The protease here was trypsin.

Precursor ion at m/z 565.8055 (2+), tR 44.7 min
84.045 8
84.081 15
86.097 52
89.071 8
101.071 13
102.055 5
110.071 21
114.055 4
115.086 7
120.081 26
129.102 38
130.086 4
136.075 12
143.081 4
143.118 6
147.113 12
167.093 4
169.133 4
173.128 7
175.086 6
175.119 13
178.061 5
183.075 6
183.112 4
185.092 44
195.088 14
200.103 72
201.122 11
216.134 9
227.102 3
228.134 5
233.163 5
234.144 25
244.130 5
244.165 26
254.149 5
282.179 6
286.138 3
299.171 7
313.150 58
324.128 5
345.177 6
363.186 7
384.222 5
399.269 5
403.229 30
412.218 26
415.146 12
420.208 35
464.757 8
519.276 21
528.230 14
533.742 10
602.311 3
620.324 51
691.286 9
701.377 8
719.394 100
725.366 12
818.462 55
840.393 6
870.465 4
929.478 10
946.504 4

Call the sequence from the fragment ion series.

Precursor m/z 565.8055, charge 2+, neutral mass 1129.596 Da.

Take water plus a proton (19.018) as the start and read the y series from the C-terminus:
y1 147.113: +128.095 = K
y2 234.144: +87.031 = S
y3 363.186: +129.042 = E
y4 420.208: +57.022 = G
y5 519.276: +99.068 = V
y6 620.324: +101.048 = T
y7 719.394: +99.070 = V
y8 818.462: +99.068 = V
Remainder from the last y ion to MH+: 312.14 = unidentified residues

b series (read from the N-terminus; start 1.007, a proton):
b1 114.055: +113.048 = A with the terminal +42.01
b2 185.092: +71.037 = A
b3 313.150: +128.058 = Q
b4 412.218: +99.068 = V

Assigned peptide [Acetyl]-AAQVVTVGESK, theoretical mass 1129.598 Da.

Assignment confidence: firm
Ions assigned:
84.05  immonium E-H2O
84.08  immonium K-NH3
101.07  immonium Q
102.06  immonium E
114.06  b1
129.10  y1-H2O
130.09  y1-NH3
147.11  y1
173.13  VT-CO internal
183.11  VT-H2O internal
185.09  b2
200.10  AQ internal
201.12  VT internal
216.13  y2-H2O
228.13  QV internal
234.14  y2
286.14  VGE internal
299.17  AQV internal
313.15  b3
345.18  y3-H2O
363.19  y3
384.22  a4
412.22  b4
420.21  y4
464.76  y9-H2O++
519.28  y5
602.31  y6-H2O
620.32  y6
701.38  y7-H2O
719.39  y7
818.46  y8